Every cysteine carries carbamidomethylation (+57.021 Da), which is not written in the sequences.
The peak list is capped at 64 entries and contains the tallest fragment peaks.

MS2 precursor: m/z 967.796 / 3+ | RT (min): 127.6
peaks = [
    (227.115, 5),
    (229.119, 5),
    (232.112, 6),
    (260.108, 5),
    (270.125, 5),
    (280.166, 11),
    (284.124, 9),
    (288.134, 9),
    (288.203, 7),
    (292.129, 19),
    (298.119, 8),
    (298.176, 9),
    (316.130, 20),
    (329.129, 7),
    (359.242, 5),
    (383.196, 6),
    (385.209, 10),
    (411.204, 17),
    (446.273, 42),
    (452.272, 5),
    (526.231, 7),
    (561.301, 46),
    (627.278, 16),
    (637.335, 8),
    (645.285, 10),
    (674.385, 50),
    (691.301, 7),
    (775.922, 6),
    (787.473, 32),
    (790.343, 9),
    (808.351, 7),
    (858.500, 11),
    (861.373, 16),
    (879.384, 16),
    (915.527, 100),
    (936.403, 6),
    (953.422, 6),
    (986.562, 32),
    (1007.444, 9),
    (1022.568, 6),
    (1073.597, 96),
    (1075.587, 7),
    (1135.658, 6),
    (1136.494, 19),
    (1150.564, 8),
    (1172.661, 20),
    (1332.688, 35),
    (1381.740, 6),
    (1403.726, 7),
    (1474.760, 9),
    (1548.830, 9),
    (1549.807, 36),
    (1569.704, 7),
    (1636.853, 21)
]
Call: EWIDTYAGAEYQAACVSAGALLDSAIR - confident
Modified residues: only the fixed ones
Theoretical neutral mass: 2900.3651 Da
Bond coverage: 21 of 26
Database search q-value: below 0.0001
From protein: Aminopyrimidine aminohydrolase (Pden_0035, A1AY08)
Protein's organism: Paracoccus denitrificans
Measured neutral mass: 2900.366 Da
Residues the ladder does not order: E1-W2, I3-T5, Y11-Q12, I26-R27
Peaks accounted for: 229.119 (internal ID); 232.112 (internal CV-CO); 260.108 (internal CV); 288.134 (a2); 288.203 (y2); 292.129 (internal YQ); 298.119 (b2-H2O); 316.130 (b2); 359.242 (y3); 411.204 (b3-H2O); 446.273 (y4); 526.231 (b4-H2O); 561.301 (y5); 627.278 (b5-H2O); 645.285 (b5); 674.385 (y6); 787.473 (y7); 790.343 (b6-H2O); 808.351 (b6); 858.500 (y8); 861.373 (b7-H2O); 879.384 (b7); 915.527 (y9); 936.403 (b8); 986.562 (y10); 1007.444 (b9); 1073.597 (y11); 1136.494 (b10); 1172.661 (y12); 1332.688 (y13); 1403.726 (y14); 1474.760 (y15); 1569.704 (b14)

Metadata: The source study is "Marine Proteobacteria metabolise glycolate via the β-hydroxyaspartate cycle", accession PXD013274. This one is from Paracoccus denitrificans PD1222. Recorded for this sample: strain: PD1222; material: cells; time: mid-exponential phase; extract: SDS lysate, tryptic peptides (SP3). Protease used: trypsin. The measurements were made on Q Exactive.